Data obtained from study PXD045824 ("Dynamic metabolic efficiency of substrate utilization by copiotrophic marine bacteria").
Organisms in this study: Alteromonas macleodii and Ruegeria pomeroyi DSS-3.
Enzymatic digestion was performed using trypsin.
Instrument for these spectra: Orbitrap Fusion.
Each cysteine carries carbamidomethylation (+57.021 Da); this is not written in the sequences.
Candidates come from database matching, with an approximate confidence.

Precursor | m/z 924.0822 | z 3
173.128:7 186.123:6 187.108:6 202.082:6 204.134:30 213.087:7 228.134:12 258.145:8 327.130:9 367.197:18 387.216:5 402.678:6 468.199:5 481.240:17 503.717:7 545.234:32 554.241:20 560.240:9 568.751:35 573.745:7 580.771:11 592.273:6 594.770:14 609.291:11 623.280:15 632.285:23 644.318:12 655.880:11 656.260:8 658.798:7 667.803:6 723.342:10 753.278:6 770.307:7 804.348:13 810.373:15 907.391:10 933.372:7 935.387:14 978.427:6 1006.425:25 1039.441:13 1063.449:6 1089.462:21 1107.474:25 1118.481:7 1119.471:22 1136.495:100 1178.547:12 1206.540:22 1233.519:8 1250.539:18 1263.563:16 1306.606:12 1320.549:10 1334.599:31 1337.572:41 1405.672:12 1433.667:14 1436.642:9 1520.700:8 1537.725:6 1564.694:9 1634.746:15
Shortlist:
1. MVRQECMATVGAVSNPDNSNQNYGK, 99%
Modified residues: only the fixed ones | Molecular formula: C111H180N36O41S3 | Precursor error: -0.8 ppm | Matched intensity: 92% | Cleavages seen: 19 of 24 | Protein: Large ribosomal subunit protein uL2 (rplB, Q5LW59) | Protein positions: 183-207 | Neutral mass: 2769.225 Da | Stretches of unproven order: M1-R3, D17-N18, N20-Q21, G24-K25
Fragment matches:
* 204.134 = y2
* 367.197 = y3
* 481.240 = y4
* 723.342 = y6
* 810.373 = y7
* 1039.441 = y9
* 1136.495 = y10
* 568.751 = y10++
* 1250.539 = y11
* 1337.572 = y12
* 1436.642 = y13
* 1564.694 = y15
* 387.216 = b3
* 258.145 = b4++
* 644.318 = b5
* 804.348 = b6
* 402.678 = b6++
* 935.387 = b7
* 468.199 = b7++
* 1006.425 = b8
* 503.717 = b8++
* 1107.474 = b9
* 554.241 = b9++
* 1206.540 = b10
* 1263.563 = b11
* 632.285 = b11++
* 1334.599 = b12
* 667.803 = b12++
* 1433.667 = b13
* 1520.700 = b14
* 1634.746 = b15
* 186.123 = y2-H2O
* 187.108 = y2-NH3
* 592.273 = y5-NH3
* 907.391 = y8-NH3
* 1118.481 = y10-H2O
* 1119.471 = y10-NH3
* 560.240 = y10-NH3++
* 1233.519 = y11-NH3
* 1320.549 = y12-NH3
* 1089.462 = b9-H2O
* 545.234 = b9-H2O++
* 594.770 = b10-H2O++
* 623.280 = b11-H2O++
* 658.798 = b12-H2O++
* 978.427 = a8
* 1178.547 = a10
* 1306.606 = a12
* 1405.672 = a13
* 202.082 = int SN
* 213.087 = int PD
* 228.134 = int VGA
* 327.130 = int NPD
* 656.260 = int PDNSNQ